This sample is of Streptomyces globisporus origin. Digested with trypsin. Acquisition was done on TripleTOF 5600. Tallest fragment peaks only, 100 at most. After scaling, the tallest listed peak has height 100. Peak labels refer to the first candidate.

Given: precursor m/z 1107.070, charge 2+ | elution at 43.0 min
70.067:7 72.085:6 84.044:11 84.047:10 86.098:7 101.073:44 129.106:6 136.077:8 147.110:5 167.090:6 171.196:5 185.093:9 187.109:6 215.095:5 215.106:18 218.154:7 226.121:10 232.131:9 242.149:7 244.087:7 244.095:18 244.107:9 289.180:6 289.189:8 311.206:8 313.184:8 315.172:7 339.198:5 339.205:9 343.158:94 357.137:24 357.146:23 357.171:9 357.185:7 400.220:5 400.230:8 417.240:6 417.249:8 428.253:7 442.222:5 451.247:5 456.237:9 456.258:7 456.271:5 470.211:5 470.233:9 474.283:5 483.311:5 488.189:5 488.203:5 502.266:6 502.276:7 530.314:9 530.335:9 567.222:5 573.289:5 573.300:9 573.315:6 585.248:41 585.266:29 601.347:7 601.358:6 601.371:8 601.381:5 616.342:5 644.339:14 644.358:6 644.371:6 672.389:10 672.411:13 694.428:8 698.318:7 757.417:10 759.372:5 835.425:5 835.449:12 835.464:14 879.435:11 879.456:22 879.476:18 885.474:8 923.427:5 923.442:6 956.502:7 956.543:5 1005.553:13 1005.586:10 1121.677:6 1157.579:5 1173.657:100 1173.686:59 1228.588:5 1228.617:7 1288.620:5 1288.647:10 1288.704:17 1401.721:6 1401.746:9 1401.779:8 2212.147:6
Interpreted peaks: y1 +K 147.110 | y2 +A 218.154 | y3 +A 289.189 | y4 +Q 417.249 | y5 +L 530.335 | y6 +A 601.371 | y7 +A 672.411 | y8 +Y 835.464 | y10 +GL 1005.586 | y12 +PA 1173.657 | y13 +D 1288.704 | y14 +L 1401.779 | y18(2+) 879.456 | b2 +VD 215.106 | b3 +Q 343.158 | b4 +L 456.237 | y4-17 400.220 | a2 187.109 | a3 315.172 | a4 428.253 | PAG internal 226.121 | QLP internal 339.205 | PSGD internal 357.146 | PAGLY internal 502.266 | immonium P 70.067 | immonium Q-17 84.044 | immonium L/I 86.098 | immonium Q 101.073 | immonium Y 136.077
Matches:
  VDQLPSGDLDPAGLYAALQAAK, 99%
PTMs: none | Theoretical neutral mass: 2212.1376 Da | Intensity explained: 44% | Protein: Transketolase (SGL43_04824, A0ABM9H2G1) | Organism: Streptomyces globisporus | Neutral mass: 2212.125 Da | Residues whose order the peaks leave open: V1-D2, P5-D8, P11-A12, G13-L14